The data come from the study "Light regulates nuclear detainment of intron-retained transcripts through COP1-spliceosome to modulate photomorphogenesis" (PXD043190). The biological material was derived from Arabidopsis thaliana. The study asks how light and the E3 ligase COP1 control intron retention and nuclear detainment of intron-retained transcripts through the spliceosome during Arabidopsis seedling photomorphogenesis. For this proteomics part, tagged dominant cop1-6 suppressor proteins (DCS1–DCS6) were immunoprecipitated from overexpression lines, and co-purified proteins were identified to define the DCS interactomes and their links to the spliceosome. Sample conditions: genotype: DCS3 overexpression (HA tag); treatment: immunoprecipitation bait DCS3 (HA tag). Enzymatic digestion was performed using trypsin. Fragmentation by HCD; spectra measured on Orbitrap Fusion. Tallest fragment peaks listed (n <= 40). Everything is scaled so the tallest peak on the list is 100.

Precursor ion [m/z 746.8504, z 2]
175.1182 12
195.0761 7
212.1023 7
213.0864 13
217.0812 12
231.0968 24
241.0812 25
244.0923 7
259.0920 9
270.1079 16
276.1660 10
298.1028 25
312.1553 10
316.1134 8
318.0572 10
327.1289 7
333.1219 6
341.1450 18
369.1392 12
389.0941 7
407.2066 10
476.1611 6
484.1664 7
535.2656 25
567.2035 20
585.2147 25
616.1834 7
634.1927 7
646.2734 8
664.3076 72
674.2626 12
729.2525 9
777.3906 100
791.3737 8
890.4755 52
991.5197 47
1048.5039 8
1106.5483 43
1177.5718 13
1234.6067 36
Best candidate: EEGADTLIEQMTR [99%]
PTMs: none
Matched intensity: 74%
Bond coverage: 11 of 12
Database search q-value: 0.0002
Peak assignments: y1 175.1182, internal DT 217.0812, a2 231.0968, b2-H2O 241.0812, internal GAD 244.0923, b2 259.0920, y2 276.1660, b3-H2O 298.1028, b3 316.1134, b4-H2O 369.1392, y3 407.2066, b5-H2O 484.1664, y4 535.2656, b6-H2O 585.2147, y5 664.3076, y6 777.3906, y7 890.4755, y8 991.5197, y9 1106.5483, y11 1234.6067